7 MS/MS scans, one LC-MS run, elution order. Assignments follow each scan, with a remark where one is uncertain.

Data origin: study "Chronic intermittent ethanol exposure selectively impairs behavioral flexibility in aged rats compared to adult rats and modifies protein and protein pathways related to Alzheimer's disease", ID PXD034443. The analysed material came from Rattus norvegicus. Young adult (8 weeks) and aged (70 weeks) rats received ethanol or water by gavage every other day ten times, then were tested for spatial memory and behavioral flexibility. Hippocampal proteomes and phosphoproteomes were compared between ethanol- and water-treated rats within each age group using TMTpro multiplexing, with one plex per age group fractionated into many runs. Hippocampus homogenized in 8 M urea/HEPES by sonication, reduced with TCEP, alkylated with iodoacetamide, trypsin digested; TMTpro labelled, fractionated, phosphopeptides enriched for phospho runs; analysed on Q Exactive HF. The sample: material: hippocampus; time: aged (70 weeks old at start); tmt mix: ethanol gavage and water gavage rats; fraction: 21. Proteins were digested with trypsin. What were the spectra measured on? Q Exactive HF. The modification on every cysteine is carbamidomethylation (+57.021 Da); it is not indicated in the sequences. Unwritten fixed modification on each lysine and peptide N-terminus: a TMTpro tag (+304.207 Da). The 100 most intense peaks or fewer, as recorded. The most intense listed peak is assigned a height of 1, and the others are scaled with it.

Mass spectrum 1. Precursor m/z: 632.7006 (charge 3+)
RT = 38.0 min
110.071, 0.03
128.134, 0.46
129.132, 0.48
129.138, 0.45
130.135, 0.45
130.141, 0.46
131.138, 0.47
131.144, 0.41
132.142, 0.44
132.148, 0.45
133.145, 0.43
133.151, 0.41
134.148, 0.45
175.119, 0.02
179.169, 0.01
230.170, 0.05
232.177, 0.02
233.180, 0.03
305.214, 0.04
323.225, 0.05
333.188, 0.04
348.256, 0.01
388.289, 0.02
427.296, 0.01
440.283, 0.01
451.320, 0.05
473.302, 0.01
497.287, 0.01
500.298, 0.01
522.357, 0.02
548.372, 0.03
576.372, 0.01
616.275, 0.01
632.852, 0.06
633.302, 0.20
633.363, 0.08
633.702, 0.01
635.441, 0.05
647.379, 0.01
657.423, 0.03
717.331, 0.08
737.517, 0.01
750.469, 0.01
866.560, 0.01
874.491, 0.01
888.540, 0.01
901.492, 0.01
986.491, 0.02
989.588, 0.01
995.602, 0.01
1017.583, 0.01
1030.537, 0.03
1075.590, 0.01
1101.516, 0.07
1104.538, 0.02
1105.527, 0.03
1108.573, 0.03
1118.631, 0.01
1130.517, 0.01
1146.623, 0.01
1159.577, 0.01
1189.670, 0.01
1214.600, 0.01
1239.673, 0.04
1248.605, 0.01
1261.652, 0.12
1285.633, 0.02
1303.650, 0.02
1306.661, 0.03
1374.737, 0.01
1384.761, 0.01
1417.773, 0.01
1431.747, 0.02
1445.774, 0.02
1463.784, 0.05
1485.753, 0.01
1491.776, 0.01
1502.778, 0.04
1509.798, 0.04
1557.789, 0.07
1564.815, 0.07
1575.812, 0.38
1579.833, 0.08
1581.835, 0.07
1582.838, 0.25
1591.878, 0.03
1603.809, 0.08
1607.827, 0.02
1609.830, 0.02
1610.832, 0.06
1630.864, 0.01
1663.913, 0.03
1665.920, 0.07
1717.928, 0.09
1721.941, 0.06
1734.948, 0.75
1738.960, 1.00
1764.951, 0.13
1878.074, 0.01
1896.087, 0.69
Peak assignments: y1 +K 451.32, y2 +A 522.36, y3 +L 635.44, y4 +D 750.47, y5 +E[+21.9819] 901.49, y6 +E 1030.54, y7 +E 1159.58, b1 +K 737.52, b2 +E 866.56, b3 +E 995.60, b4 +E[+21.9819] 1146.62, b5 +D 1261.65, b6 +L 1374.74, b7 +A 1445.77, a4 1118.63, a7 1417.77, prec 1896.09, tag ion 305.21, tag reporter 128.13, tag reporter 129.13, tag reporter 129.14, tag reporter 130.14, tag reporter 130.14, tag reporter 131.14, tag reporter 131.14, tag reporter 132.14, tag reporter 132.15, tag reporter 133.15, tag reporter 133.15, tag reporter 134.15
Best match: KEEEDLAK plus a sodium ion in place of a proton (+21.982 Da), site not determined, low, 40%

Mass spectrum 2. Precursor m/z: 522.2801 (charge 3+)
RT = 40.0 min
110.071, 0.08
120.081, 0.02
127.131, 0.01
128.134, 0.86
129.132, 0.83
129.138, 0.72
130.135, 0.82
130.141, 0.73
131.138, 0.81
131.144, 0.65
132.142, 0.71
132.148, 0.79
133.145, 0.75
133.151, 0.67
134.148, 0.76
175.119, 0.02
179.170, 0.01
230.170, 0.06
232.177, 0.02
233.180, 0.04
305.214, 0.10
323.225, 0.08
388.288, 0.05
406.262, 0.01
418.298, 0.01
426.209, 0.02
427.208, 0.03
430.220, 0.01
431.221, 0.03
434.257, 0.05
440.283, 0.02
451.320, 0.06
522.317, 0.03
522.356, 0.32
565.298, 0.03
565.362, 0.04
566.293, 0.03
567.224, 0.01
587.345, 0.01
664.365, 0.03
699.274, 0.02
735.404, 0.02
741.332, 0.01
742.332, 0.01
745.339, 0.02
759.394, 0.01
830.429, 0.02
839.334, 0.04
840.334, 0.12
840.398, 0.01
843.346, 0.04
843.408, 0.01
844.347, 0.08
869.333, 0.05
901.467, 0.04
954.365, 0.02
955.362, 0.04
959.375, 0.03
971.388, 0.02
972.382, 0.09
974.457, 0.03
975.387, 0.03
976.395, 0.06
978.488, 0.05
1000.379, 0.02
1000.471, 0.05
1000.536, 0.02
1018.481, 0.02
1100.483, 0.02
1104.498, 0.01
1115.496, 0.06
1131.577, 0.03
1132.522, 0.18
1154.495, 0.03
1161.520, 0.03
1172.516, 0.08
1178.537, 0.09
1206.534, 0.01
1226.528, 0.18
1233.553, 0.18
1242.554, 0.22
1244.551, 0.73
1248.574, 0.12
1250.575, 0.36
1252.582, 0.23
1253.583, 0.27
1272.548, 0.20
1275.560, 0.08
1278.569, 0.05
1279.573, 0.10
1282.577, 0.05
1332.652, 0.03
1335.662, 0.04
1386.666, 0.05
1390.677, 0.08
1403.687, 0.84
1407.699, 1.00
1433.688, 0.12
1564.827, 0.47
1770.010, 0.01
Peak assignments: y1 +K 451.32, y2 +N 565.36, y4 +GD[+21.9819] 759.39, y5 +A 830.43, y6 +A 901.47, y7 +V 1000.54, y8 +M 1131.58, y8++ 566.29, b1 +E 434.26, b2 +M 565.30, b3 +V 664.37, b4 +A 735.40, b7 +AGD[+21.9819] 1000.47, a1 406.26, prec 1564.83, tag ion 305.21, tag reporter 127.13, tag reporter 128.13, tag reporter 129.13, tag reporter 129.14, tag reporter 130.14, tag reporter 130.14, tag reporter 131.14, tag reporter 131.14, tag reporter 132.14, tag reporter 132.15, tag reporter 133.15, tag reporter 133.15, tag reporter 134.15
Best match: EMVAAGDNK with a sodium ion in place of a proton (+21.982 Da); the site is not settled, low, 40%

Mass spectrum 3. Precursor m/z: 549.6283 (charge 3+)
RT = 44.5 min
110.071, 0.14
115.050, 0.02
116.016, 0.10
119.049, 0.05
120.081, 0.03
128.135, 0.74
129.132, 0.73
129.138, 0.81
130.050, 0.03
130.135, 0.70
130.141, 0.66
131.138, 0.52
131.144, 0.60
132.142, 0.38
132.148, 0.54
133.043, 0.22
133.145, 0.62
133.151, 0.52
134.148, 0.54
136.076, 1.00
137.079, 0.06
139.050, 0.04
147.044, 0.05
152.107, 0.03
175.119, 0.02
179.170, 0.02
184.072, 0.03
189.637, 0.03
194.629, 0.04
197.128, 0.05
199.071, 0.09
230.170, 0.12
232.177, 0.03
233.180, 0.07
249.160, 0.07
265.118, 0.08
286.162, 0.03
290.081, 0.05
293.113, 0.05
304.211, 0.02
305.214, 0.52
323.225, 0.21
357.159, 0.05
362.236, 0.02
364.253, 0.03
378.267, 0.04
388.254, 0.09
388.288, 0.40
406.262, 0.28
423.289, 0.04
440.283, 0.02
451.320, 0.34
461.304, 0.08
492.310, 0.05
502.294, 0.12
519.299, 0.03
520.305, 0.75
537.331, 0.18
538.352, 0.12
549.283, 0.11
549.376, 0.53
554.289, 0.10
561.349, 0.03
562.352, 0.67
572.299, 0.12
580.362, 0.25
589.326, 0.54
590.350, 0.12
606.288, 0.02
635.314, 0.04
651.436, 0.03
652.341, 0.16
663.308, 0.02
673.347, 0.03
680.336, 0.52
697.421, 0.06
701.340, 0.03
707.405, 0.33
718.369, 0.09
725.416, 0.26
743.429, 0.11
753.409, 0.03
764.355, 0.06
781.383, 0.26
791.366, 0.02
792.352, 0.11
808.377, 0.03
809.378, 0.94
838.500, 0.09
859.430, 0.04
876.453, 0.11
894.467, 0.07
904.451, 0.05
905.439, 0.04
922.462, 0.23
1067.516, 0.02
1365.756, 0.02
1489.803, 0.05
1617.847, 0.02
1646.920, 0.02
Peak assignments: y1 +K 451.32, y2 +E[-18.0106] 562.35, y3 +Y 725.42, y4 +L 838.50, b1 +T 406.26, b2 +N 520.31, b3 +C 680.34, b4 +E 809.38, b5 +L 922.46, y3-H2O 707.41, b2-H2O 502.29, b3-NH3 663.31, b4-H2O 791.37, b4-NH3 792.35, b5-H2O 904.45, b5-NH3 905.44, b6-H2O 1067.52, a1 378.27, a2 492.31, a3 652.34, a4 781.38, a5 894.47, internal-CE 290.08, Imm-C(cam) 133.04, Imm-Y 136.08, tag ion 305.21, tag reporter 128.14, tag reporter 129.13, tag reporter 129.14, tag reporter 130.14, tag reporter 130.14, tag reporter 131.14, tag reporter 131.14, tag reporter 132.14, tag reporter 132.15, tag reporter 133.15, tag reporter 133.15, tag reporter 134.15, Imm-Y M+1 137.08
Best match: TNCELYE[-18.0106]K, moderate, 65%

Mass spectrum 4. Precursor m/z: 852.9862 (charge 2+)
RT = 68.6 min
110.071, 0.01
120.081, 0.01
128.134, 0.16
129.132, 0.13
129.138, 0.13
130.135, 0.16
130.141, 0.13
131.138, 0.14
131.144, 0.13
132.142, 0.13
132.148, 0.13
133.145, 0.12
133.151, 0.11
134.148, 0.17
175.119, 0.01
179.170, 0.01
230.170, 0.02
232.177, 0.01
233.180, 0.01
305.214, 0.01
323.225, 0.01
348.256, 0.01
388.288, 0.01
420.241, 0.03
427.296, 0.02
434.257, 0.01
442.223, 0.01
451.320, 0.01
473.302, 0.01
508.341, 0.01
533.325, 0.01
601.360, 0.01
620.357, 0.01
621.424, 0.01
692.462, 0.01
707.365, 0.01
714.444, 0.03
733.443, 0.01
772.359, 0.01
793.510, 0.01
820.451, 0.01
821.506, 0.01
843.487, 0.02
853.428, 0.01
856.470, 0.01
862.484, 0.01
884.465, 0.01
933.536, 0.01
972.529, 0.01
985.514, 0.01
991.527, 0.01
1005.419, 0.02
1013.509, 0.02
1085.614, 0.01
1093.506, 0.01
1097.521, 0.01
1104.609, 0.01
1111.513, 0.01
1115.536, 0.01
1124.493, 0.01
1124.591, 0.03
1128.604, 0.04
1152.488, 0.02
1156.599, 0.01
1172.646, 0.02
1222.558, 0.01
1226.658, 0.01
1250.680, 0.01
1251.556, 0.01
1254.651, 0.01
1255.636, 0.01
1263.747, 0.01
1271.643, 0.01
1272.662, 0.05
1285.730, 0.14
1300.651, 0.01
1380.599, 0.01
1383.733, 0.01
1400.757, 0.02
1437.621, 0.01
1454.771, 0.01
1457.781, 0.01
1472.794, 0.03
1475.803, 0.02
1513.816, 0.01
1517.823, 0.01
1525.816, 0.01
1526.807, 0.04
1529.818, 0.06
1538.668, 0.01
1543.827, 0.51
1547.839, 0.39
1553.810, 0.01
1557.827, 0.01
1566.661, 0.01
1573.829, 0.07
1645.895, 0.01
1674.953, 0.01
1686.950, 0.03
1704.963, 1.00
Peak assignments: y1 +K 451.32, y3 +IQ 692.46, y4 +E[+21.9819] 843.49, y5 +E 972.53, y6 +L 1085.61, y7 +S 1172.65, y8 +L 1285.73, b1 +D 420.24, b2 +L 533.33, b3 +S 620.36, b4 +L 733.44, b5 +E 862.48, b6 +E[+21.9819] 1013.51, b8 +IQ 1254.65, a6 985.51, a8 1226.66, prec 1704.96, tag ion 305.21, tag reporter 128.13, tag reporter 129.13, tag reporter 129.14, tag reporter 130.14, tag reporter 130.14, tag reporter 131.14, tag reporter 131.14, tag reporter 132.14, tag reporter 132.15, tag reporter 133.15, tag reporter 133.15, tag reporter 134.15
Best match: DLSLEEIQK, carrying a sodium ion in place of a proton (+21.982 Da) at an undetermined site, low, 40%

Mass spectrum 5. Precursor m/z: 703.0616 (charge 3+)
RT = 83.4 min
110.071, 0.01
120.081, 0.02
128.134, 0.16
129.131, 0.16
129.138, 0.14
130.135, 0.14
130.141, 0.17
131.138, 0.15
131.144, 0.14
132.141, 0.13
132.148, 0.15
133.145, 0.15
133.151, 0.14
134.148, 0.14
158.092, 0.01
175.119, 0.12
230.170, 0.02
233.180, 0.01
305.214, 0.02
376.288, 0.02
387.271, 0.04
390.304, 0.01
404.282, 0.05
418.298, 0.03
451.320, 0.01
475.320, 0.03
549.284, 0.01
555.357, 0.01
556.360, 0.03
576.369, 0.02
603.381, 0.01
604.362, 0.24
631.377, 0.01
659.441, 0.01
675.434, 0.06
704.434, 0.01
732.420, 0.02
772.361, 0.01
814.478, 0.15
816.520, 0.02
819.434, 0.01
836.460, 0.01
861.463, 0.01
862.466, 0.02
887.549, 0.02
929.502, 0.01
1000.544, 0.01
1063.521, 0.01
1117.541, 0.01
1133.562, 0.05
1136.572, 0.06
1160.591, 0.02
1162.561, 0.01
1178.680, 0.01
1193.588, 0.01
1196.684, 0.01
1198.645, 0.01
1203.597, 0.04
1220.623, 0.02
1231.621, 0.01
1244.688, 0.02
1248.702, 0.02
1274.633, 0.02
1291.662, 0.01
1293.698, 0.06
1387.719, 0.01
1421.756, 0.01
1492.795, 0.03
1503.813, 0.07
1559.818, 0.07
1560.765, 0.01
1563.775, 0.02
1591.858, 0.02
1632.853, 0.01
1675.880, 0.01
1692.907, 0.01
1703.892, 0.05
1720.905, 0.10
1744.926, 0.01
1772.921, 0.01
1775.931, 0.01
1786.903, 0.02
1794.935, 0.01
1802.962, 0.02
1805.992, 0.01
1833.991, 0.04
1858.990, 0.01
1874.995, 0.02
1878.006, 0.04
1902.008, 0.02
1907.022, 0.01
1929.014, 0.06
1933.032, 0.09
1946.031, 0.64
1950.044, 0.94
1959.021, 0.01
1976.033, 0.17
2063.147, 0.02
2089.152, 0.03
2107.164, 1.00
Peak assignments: no assignments
Best match: unknown

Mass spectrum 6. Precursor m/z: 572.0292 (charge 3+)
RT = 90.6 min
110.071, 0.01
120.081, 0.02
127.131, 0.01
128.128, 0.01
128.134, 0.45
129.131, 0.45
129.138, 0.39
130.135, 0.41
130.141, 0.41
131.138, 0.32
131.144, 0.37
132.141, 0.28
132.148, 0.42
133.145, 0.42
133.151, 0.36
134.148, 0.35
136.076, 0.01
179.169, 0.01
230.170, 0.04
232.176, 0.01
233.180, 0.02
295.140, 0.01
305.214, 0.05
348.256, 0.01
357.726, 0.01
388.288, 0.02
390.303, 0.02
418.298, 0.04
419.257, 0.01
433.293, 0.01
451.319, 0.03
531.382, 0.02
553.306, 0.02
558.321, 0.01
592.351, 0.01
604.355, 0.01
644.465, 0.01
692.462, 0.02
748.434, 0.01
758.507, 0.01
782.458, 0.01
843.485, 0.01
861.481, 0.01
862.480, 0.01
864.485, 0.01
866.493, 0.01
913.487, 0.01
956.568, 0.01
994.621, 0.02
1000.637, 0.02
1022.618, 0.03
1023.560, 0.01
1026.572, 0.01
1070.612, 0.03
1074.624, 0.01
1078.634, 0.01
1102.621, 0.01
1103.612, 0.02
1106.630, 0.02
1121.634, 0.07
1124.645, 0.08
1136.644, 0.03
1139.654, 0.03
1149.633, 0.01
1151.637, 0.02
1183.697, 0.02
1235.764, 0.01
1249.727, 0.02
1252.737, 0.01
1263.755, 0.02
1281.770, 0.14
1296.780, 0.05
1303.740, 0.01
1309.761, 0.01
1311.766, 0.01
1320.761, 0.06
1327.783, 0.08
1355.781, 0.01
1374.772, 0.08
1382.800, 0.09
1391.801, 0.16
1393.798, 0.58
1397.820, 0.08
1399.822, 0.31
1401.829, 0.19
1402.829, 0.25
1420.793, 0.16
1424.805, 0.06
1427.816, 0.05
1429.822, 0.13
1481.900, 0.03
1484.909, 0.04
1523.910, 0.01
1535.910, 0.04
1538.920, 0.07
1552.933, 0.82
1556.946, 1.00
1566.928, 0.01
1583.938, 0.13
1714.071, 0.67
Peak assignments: y1 +K 451.32, y3 +LQ 692.46, y4 +E[+21.9819] 843.49, y5 +L 956.57, y6 +N 1070.61, y7 +L 1183.70, y7++ 592.35, y8 +L 1296.78, b1 +L 418.30, b2 +L 531.38, b3 +L 644.47, b4 +N 758.51, b6 +LE[+21.9819] 1022.62, b8 +LQ 1263.76, a1 390.30, a6 994.62, a8 1235.76, prec 1714.07, tag ion 305.21, tag reporter 127.13, tag reporter 128.13, tag reporter 128.13, tag reporter 129.13, tag reporter 129.14, tag reporter 130.14, tag reporter 130.14, tag reporter 131.14, tag reporter 131.14, tag reporter 132.14, tag reporter 132.15, tag reporter 133.15, tag reporter 133.15, tag reporter 134.15
Best match: LLLNLELQK plus a sodium ion in place of a proton (+21.982 Da), site not determined, low, 40%

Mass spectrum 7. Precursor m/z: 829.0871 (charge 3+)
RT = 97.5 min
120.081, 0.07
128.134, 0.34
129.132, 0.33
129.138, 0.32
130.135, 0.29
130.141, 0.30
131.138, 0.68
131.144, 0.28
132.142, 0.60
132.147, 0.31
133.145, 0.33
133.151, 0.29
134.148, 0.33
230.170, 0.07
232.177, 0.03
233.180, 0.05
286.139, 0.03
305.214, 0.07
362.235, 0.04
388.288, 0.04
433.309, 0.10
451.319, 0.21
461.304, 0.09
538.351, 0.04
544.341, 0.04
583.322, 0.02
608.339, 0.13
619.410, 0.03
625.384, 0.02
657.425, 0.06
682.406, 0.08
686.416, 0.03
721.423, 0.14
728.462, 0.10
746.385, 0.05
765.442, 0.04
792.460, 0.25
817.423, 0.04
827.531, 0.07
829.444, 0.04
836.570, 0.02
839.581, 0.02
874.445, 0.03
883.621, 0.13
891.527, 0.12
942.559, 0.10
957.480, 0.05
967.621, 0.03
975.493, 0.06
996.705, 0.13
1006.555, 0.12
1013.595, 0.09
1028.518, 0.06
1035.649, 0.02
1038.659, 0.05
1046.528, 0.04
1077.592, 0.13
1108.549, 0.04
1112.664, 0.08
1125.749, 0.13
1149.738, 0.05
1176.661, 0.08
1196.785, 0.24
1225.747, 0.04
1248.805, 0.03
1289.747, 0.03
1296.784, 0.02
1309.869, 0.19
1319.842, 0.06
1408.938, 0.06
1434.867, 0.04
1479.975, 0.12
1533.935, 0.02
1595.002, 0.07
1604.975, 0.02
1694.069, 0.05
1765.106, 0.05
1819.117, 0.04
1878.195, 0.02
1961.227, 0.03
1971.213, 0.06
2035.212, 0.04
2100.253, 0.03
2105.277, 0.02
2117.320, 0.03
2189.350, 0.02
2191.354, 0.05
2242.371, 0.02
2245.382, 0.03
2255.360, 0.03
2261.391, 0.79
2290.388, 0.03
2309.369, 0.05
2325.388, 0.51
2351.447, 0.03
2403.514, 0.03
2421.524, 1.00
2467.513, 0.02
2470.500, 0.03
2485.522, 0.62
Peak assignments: y1 +K 451.32, y2 +S 538.35, y3 +S 625.38, y4 +G 682.41, b2 +MF 583.32, b3 +Y 746.39, b4 +A 817.42, b5 +G 874.45, b6 +T 975.49, b7 +A 1046.53, y1-H2O 433.31, y5-CH4SO 765.44, b6-H2O 957.48, b7-H2O 1028.52, Imm-F 120.08, tag ion 305.21, tag reporter 128.13, tag reporter 129.13, tag reporter 129.14, tag reporter 130.14, tag reporter 130.14, tag reporter 131.14, tag reporter 131.14, tag reporter 132.14, tag reporter 132.15, tag reporter 133.15, tag reporter 133.15, tag reporter 134.15
Best match: MFYAGTAFSDFLM[+15.9949]GSSK as its M+1 isotope, high, 90%
Protein: Diacylglycerol kinase zeta (Dgkz, O08560)